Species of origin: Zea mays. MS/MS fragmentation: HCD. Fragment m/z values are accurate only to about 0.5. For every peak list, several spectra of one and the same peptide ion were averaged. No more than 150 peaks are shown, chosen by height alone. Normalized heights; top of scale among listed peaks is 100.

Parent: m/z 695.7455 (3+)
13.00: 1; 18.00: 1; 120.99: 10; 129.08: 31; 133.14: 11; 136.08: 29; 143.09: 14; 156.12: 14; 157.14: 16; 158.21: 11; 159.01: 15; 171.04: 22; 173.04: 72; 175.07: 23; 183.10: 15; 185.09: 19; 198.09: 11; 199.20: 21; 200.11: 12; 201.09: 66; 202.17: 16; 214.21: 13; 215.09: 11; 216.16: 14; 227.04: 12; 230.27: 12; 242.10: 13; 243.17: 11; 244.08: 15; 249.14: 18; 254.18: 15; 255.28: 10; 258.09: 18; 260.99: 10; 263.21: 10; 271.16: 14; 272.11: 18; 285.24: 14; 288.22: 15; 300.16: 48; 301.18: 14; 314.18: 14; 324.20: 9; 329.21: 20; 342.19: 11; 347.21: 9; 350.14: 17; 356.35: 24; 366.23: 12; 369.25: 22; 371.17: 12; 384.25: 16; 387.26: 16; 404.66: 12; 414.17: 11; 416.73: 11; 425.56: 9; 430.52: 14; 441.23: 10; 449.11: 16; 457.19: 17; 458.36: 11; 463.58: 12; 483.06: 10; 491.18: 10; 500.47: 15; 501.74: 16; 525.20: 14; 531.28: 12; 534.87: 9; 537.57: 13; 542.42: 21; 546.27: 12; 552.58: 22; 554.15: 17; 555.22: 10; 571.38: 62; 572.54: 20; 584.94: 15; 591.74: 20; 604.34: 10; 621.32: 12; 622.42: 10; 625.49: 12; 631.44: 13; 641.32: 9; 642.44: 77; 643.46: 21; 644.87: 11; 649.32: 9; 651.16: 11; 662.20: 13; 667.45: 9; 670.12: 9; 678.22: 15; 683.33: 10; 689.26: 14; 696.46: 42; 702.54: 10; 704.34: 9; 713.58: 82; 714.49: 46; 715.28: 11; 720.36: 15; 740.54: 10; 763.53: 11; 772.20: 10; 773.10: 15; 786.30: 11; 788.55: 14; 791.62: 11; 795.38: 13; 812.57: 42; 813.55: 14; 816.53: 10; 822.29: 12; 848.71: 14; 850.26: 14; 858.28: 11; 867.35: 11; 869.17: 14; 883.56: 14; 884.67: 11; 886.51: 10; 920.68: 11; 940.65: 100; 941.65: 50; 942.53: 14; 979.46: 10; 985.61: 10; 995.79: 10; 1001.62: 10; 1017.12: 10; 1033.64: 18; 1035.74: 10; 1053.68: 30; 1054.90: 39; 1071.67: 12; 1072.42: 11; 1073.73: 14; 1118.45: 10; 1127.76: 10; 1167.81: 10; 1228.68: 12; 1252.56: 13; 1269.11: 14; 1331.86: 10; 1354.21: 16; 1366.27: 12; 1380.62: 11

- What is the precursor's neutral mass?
  2084.215 Da. Working: subtract the proton mass 1.00728 from the m/z, then multiply by 3.

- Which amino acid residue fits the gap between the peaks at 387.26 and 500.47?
  The peaks are 113.21 apart, matching leucine or isoleucine (L/I) with residue mass 113.08.

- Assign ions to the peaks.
  175.07 → y1+
288.22 → y2+
387.26 → y3+
500.47 → y4+
571.38 → y5+
642.44 → y6+
812.57 → y8+
883.56 → y9+
940.65 → y10+
1053.68 → y11+
201.09 → b2+
300.16 → b3+
649.32 → b5+
720.36 → b6+
850.26 → b17++
157.14 → y1-H2O+
271.16 → y2-NH3+
369.25 → y3-H2O+
183.10 → b2-H2O+
173.04 → a2+
713.58 → y7+ or b14-H2O++
136.08 → imm(Y)
159.01 → imm(W)
572.54 → y5+ 13C
643.46 → y6+ 13C
813.55 → y8+ 13C
941.65 → y10+ 13C

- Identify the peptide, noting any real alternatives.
  SLVYWAAQLLGAVAAALVLR
Conf.: almost certain

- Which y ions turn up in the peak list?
  y1, y2, y3, y4, y5, y6, y8, y9, y10 and y11.

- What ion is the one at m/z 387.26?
  The peak at m/z 387.26 is assigned to y3+, which represents the last 3 residues (VLR), charge 1+.

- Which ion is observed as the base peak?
  The peak at m/z 940.65 is y10+: the last 10 residues (GAVAAALVLR), charge 1+.